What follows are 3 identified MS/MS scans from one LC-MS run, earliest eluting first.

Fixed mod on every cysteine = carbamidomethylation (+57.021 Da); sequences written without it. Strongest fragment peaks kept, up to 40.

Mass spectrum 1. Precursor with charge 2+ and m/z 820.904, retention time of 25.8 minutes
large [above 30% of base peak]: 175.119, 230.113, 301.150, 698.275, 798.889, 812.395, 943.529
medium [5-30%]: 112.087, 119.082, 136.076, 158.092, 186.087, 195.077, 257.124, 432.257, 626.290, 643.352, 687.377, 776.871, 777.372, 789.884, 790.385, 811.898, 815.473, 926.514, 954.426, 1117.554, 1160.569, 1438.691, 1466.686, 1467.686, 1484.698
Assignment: TQAYPDQKPGTSGLR and a sodium ion in place of a proton (+21.982 Da), position not fixed by the fragments
Match confidence: 90%
Identified fragments: imm(R-NH3) (112.087); imm(Y) (136.076); y1-NH3 (158.092); y1 (175.119); b2 (230.113); b3 (301.150); y4 (432.257); y7 (687.377); b6 (698.275); precursor-H2O^2 (811.898); precursor-NH3^2 (812.395); y8 (815.473); y9 (943.529); b8 (954.426); y11-NH3 (1160.569); a14 (1438.691); b14 (1466.686); b14+i (1467.686)

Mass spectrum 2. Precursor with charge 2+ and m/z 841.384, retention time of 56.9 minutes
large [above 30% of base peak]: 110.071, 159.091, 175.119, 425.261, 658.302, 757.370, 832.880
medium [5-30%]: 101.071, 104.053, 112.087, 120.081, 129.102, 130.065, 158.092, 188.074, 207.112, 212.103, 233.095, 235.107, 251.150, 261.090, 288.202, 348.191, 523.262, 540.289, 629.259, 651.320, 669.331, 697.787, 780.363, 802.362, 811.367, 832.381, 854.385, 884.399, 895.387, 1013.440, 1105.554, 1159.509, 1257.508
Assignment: SFLVWVNEEDHLR, carrying a calcium ion in place of two protons (+37.947 Da) at an undetermined site
Match confidence: 90%
Identified fragments: imm(H) (110.071); imm(R-NH3) (112.087); imm(F) (120.081); y1-NH3 (158.092); imm(W) (159.091); y1 (175.119); a2 (207.112); b2 (235.107); int. HL (251.150); y2 (288.202); b3 (348.191); y3 (425.261); y4-NH3 (523.262); y4 (540.289); y5-H2O (651.320); y5 (669.331); b11^2 (697.787); precursor-H2O^2 (832.381); precursor-H2O^2+i (832.880); b8 (1013.440); b10 (1257.508)

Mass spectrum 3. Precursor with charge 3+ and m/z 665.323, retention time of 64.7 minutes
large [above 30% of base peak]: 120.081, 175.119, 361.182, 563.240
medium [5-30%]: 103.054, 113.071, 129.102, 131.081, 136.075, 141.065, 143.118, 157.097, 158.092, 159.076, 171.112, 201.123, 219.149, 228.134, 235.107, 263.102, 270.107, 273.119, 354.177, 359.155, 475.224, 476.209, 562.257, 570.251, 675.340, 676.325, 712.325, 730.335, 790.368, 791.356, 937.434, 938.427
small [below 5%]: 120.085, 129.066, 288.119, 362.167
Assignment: GTGGVDTAAVGAVFDISN[Deamidated]ADR
Match confidence: 85%
Other candidates: GTGGVDTAAVGAVFDISNADR via the M+1 peak 10%
Elemental formula: C83H132N24O33; Intensity explained: 80%; Stretches of unproven order: G1-T2, V5-A9, V10-V13, A19-D20
Identified fragments (top candidate): imm(F) (120.081); int. GA (129.066); int. GV-CO (129.102); a2 (131.081); b2-H2O (141.065); int. AV-CO (143.118); int. GV (157.097); y1-NH3 (158.092); b2 (159.076); int. AV (171.112); y1 (175.119); int. IS (201.123); int. AVG (228.134); int. FD-CO (235.107); int. FD (263.102); int. DTA-H2O (270.107); b4 (273.119); int. DTA (288.119); b5-H2O (354.177); int. DTAA (359.155); y3 (361.182); int. VFD (362.167); y4 (476.209); y5 (563.240); b7-H2O (570.251); y6 (676.325); b9-H2O (712.325); b9 (730.335); y7 (791.356); y8 (938.427)

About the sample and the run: Organism(s): Mus musculus. Recorded for this sample: strain: mdxmTR; material: skeletal muscle. The digesting enzyme was trypsin. Source instrument: Q Exactive.